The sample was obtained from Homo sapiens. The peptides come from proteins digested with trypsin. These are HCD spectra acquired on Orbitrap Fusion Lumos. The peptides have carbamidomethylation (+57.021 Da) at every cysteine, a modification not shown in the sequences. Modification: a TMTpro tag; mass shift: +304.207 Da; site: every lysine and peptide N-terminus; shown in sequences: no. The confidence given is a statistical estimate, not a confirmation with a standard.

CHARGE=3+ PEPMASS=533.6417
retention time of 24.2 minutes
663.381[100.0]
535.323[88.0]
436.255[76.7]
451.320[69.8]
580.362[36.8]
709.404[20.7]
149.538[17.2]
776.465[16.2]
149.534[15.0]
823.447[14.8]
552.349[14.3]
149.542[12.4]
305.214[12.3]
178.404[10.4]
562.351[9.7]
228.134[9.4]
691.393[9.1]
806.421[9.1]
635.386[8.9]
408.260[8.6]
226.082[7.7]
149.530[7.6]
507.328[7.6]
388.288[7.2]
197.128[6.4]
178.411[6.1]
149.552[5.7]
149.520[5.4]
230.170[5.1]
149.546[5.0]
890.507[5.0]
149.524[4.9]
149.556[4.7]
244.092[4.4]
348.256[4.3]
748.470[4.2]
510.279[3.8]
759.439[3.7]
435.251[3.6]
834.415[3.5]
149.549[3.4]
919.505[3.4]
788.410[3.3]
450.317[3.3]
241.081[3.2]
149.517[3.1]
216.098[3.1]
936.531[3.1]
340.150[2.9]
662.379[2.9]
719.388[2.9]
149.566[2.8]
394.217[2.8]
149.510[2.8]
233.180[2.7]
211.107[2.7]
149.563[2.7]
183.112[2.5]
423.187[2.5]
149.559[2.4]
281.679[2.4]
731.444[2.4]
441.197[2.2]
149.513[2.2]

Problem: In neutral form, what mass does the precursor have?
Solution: It is 1597.903 Da, since (m/z − 1.00728) × 3 gives that value.

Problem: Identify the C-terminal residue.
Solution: That is lysine (K).

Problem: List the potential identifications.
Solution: MVQLNEEK
How sure: 0.99

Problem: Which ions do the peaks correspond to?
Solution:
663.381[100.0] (b3)
535.323[88.0] (b2)
436.255[76.7] (b1)
451.320[69.8] (y1)
580.362[36.8] (y2)
709.404[20.7] (y3)
149.538[17.2] (unknown)
776.465[16.2] (b4)
149.534[15.0] (unknown)
823.447[14.8] (y4)
552.349[14.3] (unknown)
149.542[12.4] (unknown)
305.214[12.3] (intact tag)
178.404[10.4] (unknown)
562.351[9.7] (y2-18)
228.134[9.4] (internal-VQ)
691.393[9.1] (y3-18)
806.421[9.1] (y4-17)
635.386[8.9] (a3)
408.260[8.6] (a1)
226.082[7.7] (internal-NE-18)
149.530[7.6] (unknown)
507.328[7.6] (a2)
388.288[7.2] (unknown)
197.128[6.4] (unknown)
178.411[6.1] (unknown)
149.552[5.7] (unknown)
149.520[5.4] (unknown)
230.170[5.1] (unknown)
149.546[5.0] (unknown)
890.507[5.0] (b5)
149.524[4.9] (unknown)
149.556[4.7] (unknown)
244.092[4.4] (internal-NE)
348.256[4.3] (unknown)
748.470[4.2] (a4)
510.279[3.8] (unknown)
759.439[3.7] (b4-17)
435.251[3.6] (unknown)
834.415[3.5] (unknown)
149.549[3.4] (unknown)
919.505[3.4] (y5-17)
788.410[3.3] (unknown)
450.317[3.3] (unknown)
241.081[3.2] (unknown)
149.517[3.1] (unknown)
216.098[3.1] (internal-NE-28)
936.531[3.1] (y5)
340.150[2.9] (unknown)
662.379[2.9] (unknown)
719.388[2.9] (unknown)
149.566[2.8] (unknown)
394.217[2.8] (unknown)
149.510[2.8] (unknown)
233.180[2.7] (unknown)
211.107[2.7] (unknown)
149.563[2.7] (unknown)
183.112[2.5] (unknown)
423.187[2.5] (unknown)
149.559[2.4] (unknown)
281.679[2.4] (y2-18^2)
731.444[2.4] (unknown)
441.197[2.2] (unknown)
149.513[2.2] (unknown)

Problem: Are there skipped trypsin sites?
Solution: No missed sites.

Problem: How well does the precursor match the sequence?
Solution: Error +2.4 ppm vs. calculated m/z 533.6404.

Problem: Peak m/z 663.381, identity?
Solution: It is b3 at m/z 663.381: the first 3 residues (MVQ), charge 1+.

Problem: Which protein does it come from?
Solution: Golgin subfamily B member 1 (GOLGB1, Q14789), residues 914 to 921.